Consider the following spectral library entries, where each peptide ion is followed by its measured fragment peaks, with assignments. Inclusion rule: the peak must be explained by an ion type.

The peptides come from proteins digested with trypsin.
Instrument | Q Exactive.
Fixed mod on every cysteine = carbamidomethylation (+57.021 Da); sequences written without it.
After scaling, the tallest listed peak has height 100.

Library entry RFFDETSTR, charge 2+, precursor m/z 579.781
102.0547 | 2% (immonium E); 112.0875 | 9% (immonium R-NH3); 120.0811 | 7% (immonium F)
157.1082 | 5% (y_1-H2O); 158.0926 | 8% (y_1-NH3); 175.1190 | 18% (y_1)
287.1513 | 4% (b_2-NH3); 464.2461 | 7% (y_4); 549.2476 | 11% (b_4-NH3)
566.2726 | 20% (b_4); 570.7778 | 1% (parent-H2O^2); 575.2792 | 1% (y_5-H2O)
593.2903 | 15% (y_5); 695.3128 | 6% (b_5); 708.3173 | 2% (y_6)
796.3593 | 2% (b_6); 855.3888 | 7% (y_7); 883.3928 | 2% (b_7)
1002.4586 | 13% (y_8); 1158.5535 | 100% (parent)
Certainty: very strong

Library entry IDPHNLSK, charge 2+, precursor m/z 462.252
110.0705 | 24% (immonium H); 129.1028 | 21% (y_1-H2O); 130.0864 | 15% (y_1-NH3)
147.1127 | 14% (y_1); 201.1232 | 19% (a_2); 216.1337 | 4% (y_2-H2O)
229.1186 | 6% (b_2); 234.1447 | 15% (y_2); 235.1192 | 48% (int(PH))
252.1093 | 10% (int(HN)); 299.6688 | 27% (y_5^2); 339.1935 | 4% (y_6-H2O^2)
349.1624 | 21% (int(PHN)); 365.1936 | 4% (int(HNL)); 444.2453 | 4% (y_4-NH3)
598.3293 | 35% (y_5); 677.3733 | 5% (y_6-H2O); 695.3864 | 100% (y_6)
Certainty: strong